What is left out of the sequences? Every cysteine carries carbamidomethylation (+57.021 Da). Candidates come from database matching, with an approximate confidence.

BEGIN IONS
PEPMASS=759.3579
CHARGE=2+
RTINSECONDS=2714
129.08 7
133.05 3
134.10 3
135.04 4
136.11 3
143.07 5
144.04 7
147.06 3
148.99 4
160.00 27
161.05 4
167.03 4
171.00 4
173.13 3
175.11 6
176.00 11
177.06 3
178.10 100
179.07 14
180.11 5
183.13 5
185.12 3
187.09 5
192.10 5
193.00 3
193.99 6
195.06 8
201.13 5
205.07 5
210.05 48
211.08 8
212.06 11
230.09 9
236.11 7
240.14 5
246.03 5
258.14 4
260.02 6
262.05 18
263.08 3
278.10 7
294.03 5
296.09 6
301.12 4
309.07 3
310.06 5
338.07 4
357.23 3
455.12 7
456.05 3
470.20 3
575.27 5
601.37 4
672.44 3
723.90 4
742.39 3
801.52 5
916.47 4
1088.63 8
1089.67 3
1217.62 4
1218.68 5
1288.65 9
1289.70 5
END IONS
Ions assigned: 175.11: y1; 601.37: y5; 672.44: y6; 801.52: y7; 916.47: y8; 1088.63: y10; 1217.62: y11; 1288.65: y12; 230.09: b2; 301.12: b3; 212.06: b2-H2O; 470.20: b5-NH3; 1089.67: y10 13C; 1289.70: y12 13C
Proposed sequence: TQAEGDDEAALLER
Est. probability: 90%
Competing matches: none in contention
Modified residues: none | Explained intensity: 16% | Cleavages seen: 8 of 13 | Precursor neutral mass: 1516.701 Da | Order taken from the database: T1-Q2, G5-D6, A10-E13

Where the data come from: The digesting enzyme was trypsin. For these spectra the fragmentation method was HCD. Low-resolution MS/MS; allow 0.5 m/z on fragment masses.